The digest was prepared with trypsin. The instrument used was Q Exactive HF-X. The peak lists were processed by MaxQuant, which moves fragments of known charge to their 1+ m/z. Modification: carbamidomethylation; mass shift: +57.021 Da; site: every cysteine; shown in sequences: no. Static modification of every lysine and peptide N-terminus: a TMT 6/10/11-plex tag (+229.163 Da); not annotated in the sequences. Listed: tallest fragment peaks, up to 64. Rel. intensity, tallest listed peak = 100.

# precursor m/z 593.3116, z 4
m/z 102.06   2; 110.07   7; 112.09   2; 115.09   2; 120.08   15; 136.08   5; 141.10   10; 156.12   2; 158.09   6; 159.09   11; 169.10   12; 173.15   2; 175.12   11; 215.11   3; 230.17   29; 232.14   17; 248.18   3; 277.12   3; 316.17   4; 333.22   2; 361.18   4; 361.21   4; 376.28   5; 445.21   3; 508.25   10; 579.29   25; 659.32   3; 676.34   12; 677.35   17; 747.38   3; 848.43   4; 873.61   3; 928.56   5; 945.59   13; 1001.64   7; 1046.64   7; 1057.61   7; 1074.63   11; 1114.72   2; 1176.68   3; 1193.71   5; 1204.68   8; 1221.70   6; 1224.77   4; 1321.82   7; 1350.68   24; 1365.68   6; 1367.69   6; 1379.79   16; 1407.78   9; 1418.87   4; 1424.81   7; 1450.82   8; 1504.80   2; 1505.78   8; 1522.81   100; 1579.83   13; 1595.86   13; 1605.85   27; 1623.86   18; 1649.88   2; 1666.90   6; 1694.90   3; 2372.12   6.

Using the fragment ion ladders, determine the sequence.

Given a precursor m/z of 593.3116 and a charge of 4+, the neutral mass equals 2369.217 Da.

Take water plus a proton (19.018) as the start and read the y series from the C-terminus:
y1 175.12: +156.10 = R
y2 232.14: +57.02 = G
y3 361.18: +129.04 = E
y4 508.25: +147.07 = F
y5 579.29: +71.04 = A
y6 676.34: +97.05 = P
y7 747.38: +71.04 = A
y8 848.43: +101.05 = T
Going from the last y ion to the whole peptide (MH+): 1521.79 = unidentified residues

b series, reading in from the N-terminus, initial value a proton (1.007):
b? 945.59: +944.58 = unidentified residues
b? 1074.63: +129.04 = E
b? 1221.70: +147.07 = F
b? 1407.78: +186.08 = W
b? 1522.81: +115.03 = D
b? 1623.86: +101.05 = T
b? 1694.90: +71.04 = A

Putting the steps together: (944.58 Da)EFWDTAPAFEGR. This is not a full sequence.

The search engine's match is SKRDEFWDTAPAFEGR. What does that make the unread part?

944.58: [TMT6plex]-SK[TMT6plex]RD, 944.581 by calculation
Its calculated mass is 2369.217 Da, and the precursor gives 2369.217.

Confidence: confident, 99%
Interpreted peaks: 102.06 = imm(E), 112.09 = imm(R-NH3), 120.08 = imm(F), 141.10 = int. AP-CO, 158.09 = y1-NH3, 159.09 = imm(W), 169.10 = int. AP, 175.12 = y1, 215.11 = y2-NH3, 230.17 = tag ion, 232.14 = y2, 277.12 = int. EF, 316.17 = int. PAF, 361.18 = y3, 445.21 = int. PAFE, 508.25 = y4, 579.29 = y5, 659.32 = y6-NH3, 676.34 = y6, 747.38 = y7, 848.43 = y8, 928.56 = b4-NH3, 945.59 = b4, 1046.64 = a5, 1057.61 = b5-NH3, 1074.63 = b5, 1193.71 = a6, 1204.68 = b6-NH3, 1221.70 = b6, 1379.79 = a7, 1407.78 = b7, 1504.80 = b8-H2O, 1505.78 = b8-NH3, 1522.81 = b8, 1595.86 = a9, 1605.85 = b9-H2O, 1623.86 = b9, 1666.90 = a10, 1694.90 = b10